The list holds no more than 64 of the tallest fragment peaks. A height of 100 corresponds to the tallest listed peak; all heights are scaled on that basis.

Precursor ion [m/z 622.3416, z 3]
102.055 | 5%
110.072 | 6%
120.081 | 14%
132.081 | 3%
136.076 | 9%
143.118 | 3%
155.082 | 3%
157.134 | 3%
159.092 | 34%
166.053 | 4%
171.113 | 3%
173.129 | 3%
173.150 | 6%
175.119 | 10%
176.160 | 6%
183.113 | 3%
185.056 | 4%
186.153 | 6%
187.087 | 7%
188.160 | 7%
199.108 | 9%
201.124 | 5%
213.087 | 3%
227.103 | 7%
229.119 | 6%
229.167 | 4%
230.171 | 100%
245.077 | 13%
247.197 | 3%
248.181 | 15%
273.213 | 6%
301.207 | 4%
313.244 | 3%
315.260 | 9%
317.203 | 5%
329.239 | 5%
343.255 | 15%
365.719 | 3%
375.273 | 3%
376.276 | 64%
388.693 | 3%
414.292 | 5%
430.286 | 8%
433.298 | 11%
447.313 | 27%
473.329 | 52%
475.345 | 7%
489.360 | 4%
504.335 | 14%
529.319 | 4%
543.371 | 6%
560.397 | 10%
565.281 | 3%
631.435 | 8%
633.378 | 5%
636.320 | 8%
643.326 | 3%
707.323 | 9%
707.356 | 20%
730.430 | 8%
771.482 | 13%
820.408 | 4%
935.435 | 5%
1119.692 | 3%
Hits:
1. [TMT6plex]-M[Oxidation]NTDLDEAVALAK[TMT6plex] (0.99)
Modified residues: a TMT 6/10/11-plex tag on the N-terminus, oxidation on M1 and a TMT 6/10/11-plex tag on K13; Theoretical neutral mass: 1864.0018 Da; Intensity explained: 37%; Backbone bonds with an ion: 7 of 12; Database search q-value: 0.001; Protein match: Triosephosphate isomerase (TIM, R1CNI7); Protein's organism: Emiliania huxleyi
Interpreted peaks:
102.055: immonium E
230.171: cleaved tag
376.276: y1
430.286: y2-NH3
447.313: y2
543.371: y3-NH3
560.397: y3
631.435: y4
643.326: b4-CH4SO
707.323: b4
820.408: b5
935.435: b6

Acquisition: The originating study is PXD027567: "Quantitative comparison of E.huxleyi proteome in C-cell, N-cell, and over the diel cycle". Sampled organism(s): Emiliania huxleyi. The proteins were cleaved with trypsin. Mass spectrometer: Q Exactive HF. Fragmentation method: HCD.